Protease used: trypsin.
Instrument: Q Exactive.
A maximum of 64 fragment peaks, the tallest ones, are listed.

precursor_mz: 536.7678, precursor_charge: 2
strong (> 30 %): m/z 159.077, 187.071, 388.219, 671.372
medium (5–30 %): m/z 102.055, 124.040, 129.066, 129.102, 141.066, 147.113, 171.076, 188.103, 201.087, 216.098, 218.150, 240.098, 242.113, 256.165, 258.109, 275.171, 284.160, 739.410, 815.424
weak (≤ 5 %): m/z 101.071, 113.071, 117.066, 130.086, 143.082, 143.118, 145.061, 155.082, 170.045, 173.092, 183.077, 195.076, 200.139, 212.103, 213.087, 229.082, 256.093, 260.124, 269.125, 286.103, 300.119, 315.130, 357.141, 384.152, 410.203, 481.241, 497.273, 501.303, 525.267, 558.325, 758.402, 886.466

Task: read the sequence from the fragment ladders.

At charge 2+, a precursor m/z of 536.7678 gives a neutral mass of 1071.521 Da.

y fragments, read from the C-terminus, starting with one water and one proton (19.018):
y1 147.113: +128.095 = K
y2 218.150: +71.037 = A
y3 275.171: +57.021 = G
y4 388.219: +113.048 = P(+15.99)
y5 501.303: +113.084 = L/I
y6 558.325: +57.022 = G
y7 671.372: +113.047 = P(+15.99)
y8 758.402: +87.030 = S
y9 815.424: +57.022 = G
y10 886.466: +71.042 = A
The last y ion falls 186.06 short of MH+, which corresponds to a gap consistent with W, or A + D, or E + G

b ladder, starting at 1.007 for a proton, read from the N-terminus:
b? 187.071: +186.064 = a gap consistent with W, or A + D, or E + G
b? 258.109: +71.038 = A
b? 315.130: +57.021 = G

The steps fix [186.064]AGSP[+15.9949]GLP[+15.9949]GAK, where a mass stands for residues that they leave open. L stands for leucine or isoleucine, which have the same mass.

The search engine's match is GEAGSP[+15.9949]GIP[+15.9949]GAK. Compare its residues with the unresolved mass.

186.064: GE, 186.064 by calculation
Peptide mass: 1071.520 Da (calculated).

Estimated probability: 90%
Peak labels: 101.071 is internal AG-CO, 102.055 is imm(E), 117.066 is internal GS-CO, 129.066 is internal AG, 129.102 is y_1-H2O, 130.086 is y_1-NH3, 143.082 is internal P[+15.9949]G-CO, 145.061 is internal GS, 147.113 is y_1, 159.077 is a_2, 171.076 is internal P[+15.9949]G, 173.092 is internal EA-CO, 183.077 is internal EA-H2O, 187.071 is b_2, 200.139 is y_2-H2O, 201.087 is internal EA, 216.098 is internal AGS, 218.150 is y_2, 240.098 is b_3-H2O, 242.113 is internal P[+15.9949]GA, 258.109 is b_3, 275.171 is y_3, 284.160 is internal P[+15.9949]GI, 315.130 is b_4, 384.152 is b_5-H2O, 388.219 is y_4, 501.303 is y_5, 525.267 is internal P[+15.9949]GIP[+15.9949]GA, 558.325 is y_6, 671.372 is y_7, 758.402 is y_8, 815.424 is y_9, 886.466 is y_10